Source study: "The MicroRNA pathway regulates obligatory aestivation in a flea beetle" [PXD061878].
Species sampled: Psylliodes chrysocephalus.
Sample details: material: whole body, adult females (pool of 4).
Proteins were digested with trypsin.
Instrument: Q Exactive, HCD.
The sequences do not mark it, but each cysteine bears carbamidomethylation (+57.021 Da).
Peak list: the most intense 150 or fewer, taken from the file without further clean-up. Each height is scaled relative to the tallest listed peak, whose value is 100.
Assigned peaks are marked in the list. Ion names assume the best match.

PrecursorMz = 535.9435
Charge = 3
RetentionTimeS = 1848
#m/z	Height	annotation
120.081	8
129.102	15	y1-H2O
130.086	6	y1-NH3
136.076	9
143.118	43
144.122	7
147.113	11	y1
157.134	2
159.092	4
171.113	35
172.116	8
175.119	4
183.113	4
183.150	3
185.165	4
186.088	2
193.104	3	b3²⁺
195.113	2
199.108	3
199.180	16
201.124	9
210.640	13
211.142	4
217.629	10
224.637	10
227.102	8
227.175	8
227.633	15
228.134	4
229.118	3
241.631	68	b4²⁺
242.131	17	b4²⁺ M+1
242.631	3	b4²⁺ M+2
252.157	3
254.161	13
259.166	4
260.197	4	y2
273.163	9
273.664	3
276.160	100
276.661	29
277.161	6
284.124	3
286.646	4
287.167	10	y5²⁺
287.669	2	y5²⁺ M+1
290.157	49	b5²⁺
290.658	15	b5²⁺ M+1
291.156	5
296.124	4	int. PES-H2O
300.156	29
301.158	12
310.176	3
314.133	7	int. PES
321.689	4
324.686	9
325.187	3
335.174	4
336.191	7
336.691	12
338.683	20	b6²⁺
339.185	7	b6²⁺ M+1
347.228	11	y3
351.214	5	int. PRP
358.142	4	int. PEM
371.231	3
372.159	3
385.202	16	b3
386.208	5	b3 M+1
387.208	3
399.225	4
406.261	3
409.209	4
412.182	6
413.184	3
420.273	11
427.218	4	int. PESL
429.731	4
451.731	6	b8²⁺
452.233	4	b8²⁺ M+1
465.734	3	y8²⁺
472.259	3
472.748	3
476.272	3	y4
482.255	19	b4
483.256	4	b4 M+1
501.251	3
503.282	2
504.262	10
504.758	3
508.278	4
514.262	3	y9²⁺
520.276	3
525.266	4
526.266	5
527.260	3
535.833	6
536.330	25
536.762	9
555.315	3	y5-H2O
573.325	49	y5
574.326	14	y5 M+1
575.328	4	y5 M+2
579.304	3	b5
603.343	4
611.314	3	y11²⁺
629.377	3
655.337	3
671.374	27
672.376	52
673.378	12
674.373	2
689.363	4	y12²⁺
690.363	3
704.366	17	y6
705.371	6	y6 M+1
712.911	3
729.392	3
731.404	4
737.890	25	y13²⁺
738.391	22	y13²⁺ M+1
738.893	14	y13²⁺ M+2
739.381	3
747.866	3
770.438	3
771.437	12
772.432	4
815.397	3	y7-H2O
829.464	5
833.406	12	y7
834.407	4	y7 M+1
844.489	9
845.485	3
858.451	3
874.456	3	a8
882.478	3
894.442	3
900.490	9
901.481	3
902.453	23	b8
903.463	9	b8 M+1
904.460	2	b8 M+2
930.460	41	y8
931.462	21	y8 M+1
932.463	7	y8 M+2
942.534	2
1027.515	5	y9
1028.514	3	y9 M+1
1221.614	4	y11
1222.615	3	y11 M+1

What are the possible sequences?
MPRPPPPEMPESLK (almost certain, 99%)
Probable co-eluting peptide: GIEVPADQLK (2+), giving b2 171.113, b3 300.156, b4 399.225, y4 503.282, y6 671.374, y7 770.438